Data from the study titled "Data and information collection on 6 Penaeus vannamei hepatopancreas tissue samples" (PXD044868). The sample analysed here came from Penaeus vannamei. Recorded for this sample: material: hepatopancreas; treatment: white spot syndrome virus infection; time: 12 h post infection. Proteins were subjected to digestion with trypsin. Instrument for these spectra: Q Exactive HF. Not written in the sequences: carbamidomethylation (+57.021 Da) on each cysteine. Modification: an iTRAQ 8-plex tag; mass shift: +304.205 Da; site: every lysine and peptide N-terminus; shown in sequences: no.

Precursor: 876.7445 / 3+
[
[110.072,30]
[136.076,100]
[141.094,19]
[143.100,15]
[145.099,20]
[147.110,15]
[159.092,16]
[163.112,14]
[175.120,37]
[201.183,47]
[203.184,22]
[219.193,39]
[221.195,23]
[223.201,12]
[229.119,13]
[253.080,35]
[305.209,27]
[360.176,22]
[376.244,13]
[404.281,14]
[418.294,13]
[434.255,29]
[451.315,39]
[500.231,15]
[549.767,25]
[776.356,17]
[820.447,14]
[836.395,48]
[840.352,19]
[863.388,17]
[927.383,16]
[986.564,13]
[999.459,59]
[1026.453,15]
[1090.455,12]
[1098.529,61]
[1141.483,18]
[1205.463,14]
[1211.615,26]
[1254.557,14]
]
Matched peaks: immonium Y (136.076), y1 (175.120), internal LD (229.119), b1 (434.255), y8-64 (776.356), b5 (836.395), y8 (840.352), y9-64 (863.388), y9 (927.383), b6 (999.459), y10-64 (1026.453), y10 (1090.455), b7 (1098.529), y11-64 (1141.483), y11 (1205.463), b8 (1211.615), y12-64 (1254.557)
Leading candidate: ETDADYVLVLDYSGSM(ox)STADR
Confidence: secure
Close rivals: none
PTMs: oxidation on M16
Molecular formula: C104[13C]7H174N27[15N]O43S
Calculated monoisotopic mass: 2627.2215 Da
Explained intensity: 51%
Backbone bonds with an ion: 10 of 20
Protein match: Calcium-activated chloride channel regulator-1-like protein (A0A7U3TPT3)
Protein positions: 327-347
Precursor neutral mass: 2627.212 Da